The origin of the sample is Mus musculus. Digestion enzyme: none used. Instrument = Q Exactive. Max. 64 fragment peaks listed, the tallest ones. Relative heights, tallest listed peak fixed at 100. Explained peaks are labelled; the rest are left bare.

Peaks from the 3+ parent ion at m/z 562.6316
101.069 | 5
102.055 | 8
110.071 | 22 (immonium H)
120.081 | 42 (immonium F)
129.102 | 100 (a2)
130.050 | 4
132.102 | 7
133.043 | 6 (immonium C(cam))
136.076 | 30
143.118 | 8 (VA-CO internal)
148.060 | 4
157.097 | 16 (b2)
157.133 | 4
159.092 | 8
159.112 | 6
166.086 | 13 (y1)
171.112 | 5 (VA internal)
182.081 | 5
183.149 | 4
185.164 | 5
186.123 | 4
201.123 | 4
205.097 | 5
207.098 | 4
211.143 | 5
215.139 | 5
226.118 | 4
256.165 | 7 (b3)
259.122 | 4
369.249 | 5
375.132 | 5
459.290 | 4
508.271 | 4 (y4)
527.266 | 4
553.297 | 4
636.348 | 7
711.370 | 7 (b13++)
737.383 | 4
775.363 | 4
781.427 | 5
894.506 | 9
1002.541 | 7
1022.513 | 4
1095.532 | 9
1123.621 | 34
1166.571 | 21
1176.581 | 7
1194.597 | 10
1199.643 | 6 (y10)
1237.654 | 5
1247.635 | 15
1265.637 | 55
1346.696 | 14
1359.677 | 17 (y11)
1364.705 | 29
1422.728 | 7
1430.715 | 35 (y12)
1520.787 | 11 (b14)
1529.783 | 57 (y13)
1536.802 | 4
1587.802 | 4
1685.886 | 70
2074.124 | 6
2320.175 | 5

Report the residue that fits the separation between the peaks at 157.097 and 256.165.
The spacing comes out at 99.068. That corresponds to valine (V), residue mass 99.068.

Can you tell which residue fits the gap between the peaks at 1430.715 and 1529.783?
The gap equals 99.068 and corresponds to valine (V), which has a residue mass of 99.068.

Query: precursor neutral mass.
Result 1684.873 Da; calc: (m/z − 1.00728) × 3.

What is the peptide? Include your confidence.
GVVAC[Carbamidomethyl]GLRHIDDKVF, secure, 99%